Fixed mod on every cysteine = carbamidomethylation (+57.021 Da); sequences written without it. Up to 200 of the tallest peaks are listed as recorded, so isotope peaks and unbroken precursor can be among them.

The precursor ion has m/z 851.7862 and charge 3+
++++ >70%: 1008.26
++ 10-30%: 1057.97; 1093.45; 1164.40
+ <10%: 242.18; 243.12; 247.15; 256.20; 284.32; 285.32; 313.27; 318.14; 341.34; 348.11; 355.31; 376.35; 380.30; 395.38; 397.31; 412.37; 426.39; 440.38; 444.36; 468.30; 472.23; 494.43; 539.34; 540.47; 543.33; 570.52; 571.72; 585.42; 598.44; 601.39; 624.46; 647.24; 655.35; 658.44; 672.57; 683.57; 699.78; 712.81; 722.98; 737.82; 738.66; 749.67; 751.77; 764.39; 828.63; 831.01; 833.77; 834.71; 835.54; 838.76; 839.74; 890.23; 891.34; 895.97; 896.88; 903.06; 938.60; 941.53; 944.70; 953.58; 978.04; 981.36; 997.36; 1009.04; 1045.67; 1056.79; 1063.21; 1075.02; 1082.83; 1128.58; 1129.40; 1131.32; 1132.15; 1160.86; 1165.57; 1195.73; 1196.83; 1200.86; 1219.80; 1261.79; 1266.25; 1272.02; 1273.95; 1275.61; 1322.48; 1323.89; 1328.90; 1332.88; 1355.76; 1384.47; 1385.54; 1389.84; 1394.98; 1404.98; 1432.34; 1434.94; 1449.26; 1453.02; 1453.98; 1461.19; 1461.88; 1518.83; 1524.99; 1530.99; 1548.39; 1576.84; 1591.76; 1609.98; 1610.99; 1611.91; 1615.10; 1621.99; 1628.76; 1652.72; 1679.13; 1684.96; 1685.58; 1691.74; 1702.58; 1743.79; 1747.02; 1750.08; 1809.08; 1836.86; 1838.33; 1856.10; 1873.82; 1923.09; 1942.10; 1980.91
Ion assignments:
- y4, 543.33
- y17^2, 1008.26
- y17^3, 672.57
- y18^2, 1057.97
- y19^2, 1093.45
- y20^2, 1128.58
- y21^2, 1164.40
- b6, 539.34
- b6 13C, 540.47
Assignment: ILAAAVPLLDDFDIELTEAHHNK[Label:13C(6)15N(2)], 90%
Modifications: a heavy SILAC label on K23
Chemical formula: C109[13C]6H181N27[15N]2O36
Precursor mass error: +0.1 ppm
Backbone bonds with an ion: 6 of 22
Source protein: 4-hydroxy-tetrahydrodipicolinate reductase (dapB, A6QGU7)
Measured neutral mass: 2552.337 Da

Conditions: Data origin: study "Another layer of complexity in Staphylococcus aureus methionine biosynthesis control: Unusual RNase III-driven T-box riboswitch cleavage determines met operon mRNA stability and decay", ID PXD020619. Derived from Staphylococcus aureus subsp. aureus str. Newman. Sample details: strain: Newman; material: cells; medium: chemically defined medium without methionine; treatment: methionine addition after methionine deprivation; dose: 10 mM methionine. Proteins were digested with trypsin. The fragment scans are low resolution (about ±0.5 m/z).